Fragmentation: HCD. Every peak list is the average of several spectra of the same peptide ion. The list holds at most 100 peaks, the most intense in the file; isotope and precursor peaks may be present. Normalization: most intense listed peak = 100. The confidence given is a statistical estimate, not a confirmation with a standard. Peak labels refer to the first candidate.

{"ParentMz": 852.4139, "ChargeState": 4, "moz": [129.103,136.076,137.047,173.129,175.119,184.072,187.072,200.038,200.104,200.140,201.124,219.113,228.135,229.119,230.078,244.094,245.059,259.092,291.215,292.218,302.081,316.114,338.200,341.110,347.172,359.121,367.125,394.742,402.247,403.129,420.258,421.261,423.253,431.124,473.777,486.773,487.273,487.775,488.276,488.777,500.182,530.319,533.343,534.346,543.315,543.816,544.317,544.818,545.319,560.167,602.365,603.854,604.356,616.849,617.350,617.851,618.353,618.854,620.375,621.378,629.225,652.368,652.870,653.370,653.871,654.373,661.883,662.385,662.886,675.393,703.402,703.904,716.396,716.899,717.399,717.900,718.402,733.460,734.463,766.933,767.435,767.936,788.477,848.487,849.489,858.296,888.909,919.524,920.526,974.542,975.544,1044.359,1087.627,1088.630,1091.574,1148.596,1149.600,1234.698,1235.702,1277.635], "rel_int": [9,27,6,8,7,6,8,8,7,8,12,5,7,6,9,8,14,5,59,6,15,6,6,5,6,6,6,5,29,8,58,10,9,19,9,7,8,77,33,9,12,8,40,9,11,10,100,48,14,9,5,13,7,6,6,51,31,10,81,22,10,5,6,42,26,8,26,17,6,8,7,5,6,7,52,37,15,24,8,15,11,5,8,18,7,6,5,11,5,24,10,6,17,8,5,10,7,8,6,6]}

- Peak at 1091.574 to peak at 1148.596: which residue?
  That is a gap of 57.022, so it matches glycine (G) (residue mass 57.021).

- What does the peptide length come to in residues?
  Peptide length = 27 residues.

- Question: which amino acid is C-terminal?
  Lysine (K)

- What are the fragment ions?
  291.215 → y1
420.258 → y2
533.343 → y3
620.375 → y4
733.460 → y5
848.487 → y6
919.524 → y7
1091.574 → y9
1148.596 → y10
1277.635 → y11
675.393 → b3
338.200 → b3++
788.477 → b4
394.742 → b4++
423.253 → b5++
974.542 → b6
487.775 → b6++
1087.627 → b7
544.317 → b7++
1234.698 → b8
617.851 → b8++
653.370 → b9++
717.399 → b10++
766.933 → b11++
402.247 → y2-H2O
602.365 → y4-H2O
888.909 → y16-H3PO4++
173.129 → int LS-CO
187.072 → int GE
200.104 → int AQ
200.140 → int QV-CO
201.124 → int LS
219.113 → int FA
228.135 → int QV
229.119 → int DL
230.078 → int GGD
244.094 → int EGG
259.092 → int EE
316.114 → int GEE
347.172 → int FAQ
359.121 → int EGGD
292.218 → y1 M+1
421.261 → y2 M+1
488.276 → b6++ M+1
488.777 → b6++ M+2
534.346 → y3 M+1
544.818 → b7++ M+1
545.319 → b7++ M+2
618.353 → b8++ M+1
618.854 → b8++ M+2
621.378 → y4 M+1
653.871 → b9++ M+1
654.373 → b9++ M+2
717.900 → b10++ M+1
718.402 → b10++ M+2
734.463 → y5 M+1
767.435 → b11++ M+1
767.936 → b11++ M+2
849.489 → y6 M+1
920.526 → y7 M+1
975.544 → b6 M+1
1088.630 → b7 M+1
1149.600 → y10 M+1
1235.702 → b8 M+1

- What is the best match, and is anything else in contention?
  * [iTRAQ4plex]-K[iTRAQ4plex]EELGELFAQVPS[Phospho]M[Oxidation]GEEGGDADLSIEK[iTRAQ4plex]: confident

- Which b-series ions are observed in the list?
  b3, b4, b5, b6, b7, b8, b9, b10 and b11.

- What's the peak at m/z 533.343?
  Ion y3 is the peak at m/z 533.343: the last 3 residues (IEK), charge 1+.

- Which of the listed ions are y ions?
  y1, y2, y3, y4, y5, y6, y7, y9, y10 and y11.